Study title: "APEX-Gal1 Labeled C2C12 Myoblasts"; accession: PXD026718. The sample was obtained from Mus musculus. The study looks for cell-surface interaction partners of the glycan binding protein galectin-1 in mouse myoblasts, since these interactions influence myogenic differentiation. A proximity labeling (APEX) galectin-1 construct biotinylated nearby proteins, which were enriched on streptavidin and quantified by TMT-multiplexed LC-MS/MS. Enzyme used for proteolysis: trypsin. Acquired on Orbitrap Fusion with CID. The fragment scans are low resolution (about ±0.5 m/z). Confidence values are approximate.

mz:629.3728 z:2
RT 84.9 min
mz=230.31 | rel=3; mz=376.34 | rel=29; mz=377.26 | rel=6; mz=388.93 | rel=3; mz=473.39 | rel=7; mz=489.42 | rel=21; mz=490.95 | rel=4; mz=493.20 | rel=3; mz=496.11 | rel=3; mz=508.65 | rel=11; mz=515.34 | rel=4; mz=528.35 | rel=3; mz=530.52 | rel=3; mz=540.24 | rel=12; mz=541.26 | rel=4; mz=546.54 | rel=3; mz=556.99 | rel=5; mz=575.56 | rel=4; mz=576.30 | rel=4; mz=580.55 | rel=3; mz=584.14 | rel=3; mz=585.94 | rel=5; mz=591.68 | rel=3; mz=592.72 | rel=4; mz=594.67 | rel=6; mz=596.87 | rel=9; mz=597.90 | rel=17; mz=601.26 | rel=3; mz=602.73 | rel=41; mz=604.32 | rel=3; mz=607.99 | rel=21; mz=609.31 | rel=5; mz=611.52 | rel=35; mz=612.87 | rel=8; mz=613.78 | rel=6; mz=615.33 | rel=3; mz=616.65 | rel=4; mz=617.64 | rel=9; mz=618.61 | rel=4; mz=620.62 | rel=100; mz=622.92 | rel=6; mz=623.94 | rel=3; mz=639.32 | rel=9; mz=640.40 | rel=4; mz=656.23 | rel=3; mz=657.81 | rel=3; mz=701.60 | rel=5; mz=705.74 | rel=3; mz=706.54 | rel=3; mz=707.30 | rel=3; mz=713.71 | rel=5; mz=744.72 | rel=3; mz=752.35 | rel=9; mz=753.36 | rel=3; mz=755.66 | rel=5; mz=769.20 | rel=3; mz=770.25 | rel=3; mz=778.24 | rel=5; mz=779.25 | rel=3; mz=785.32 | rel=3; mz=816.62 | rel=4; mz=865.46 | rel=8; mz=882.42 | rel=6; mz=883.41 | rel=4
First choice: QNAQDVLLK(tmt)
Assignment confidence: very high, 99%
Alternative assignments: n/a
Mods: a TMT 6/10/11-plex tag on K9 | Monoisotopic mass: 1256.7291 Da | Share of listed intensity explained: 53% | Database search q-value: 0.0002 | Protein: Laminin subunit beta-1 (Lamb1, P02469) | Protein positions: 1477-1485 | Stretches of unproven order: Q1-N2, A3-Q4
Peaks accounted for:
* 620.62 = precursor-18^2+
* 602.73 = y(3)
* 376.34 = y(1)
* 489.42 = y(2)
* 540.24 = b(5)-17
* 508.65 = y(7)^2+
* 752.35 = b(7)-17
* 639.32 = b(6)-17
* 865.46 = b(8)-17
* 882.42 = b(8)
* 377.26 = y(1) 13C
* 701.60 = y(4)
* 541.26 = b(5)-17 13C
* 816.62 = y(5)
* 640.40 = b(6)-17 13C
* 883.41 = b(8) 13C
* 656.23 = b(6)
* 753.36 = b(7)-17 13C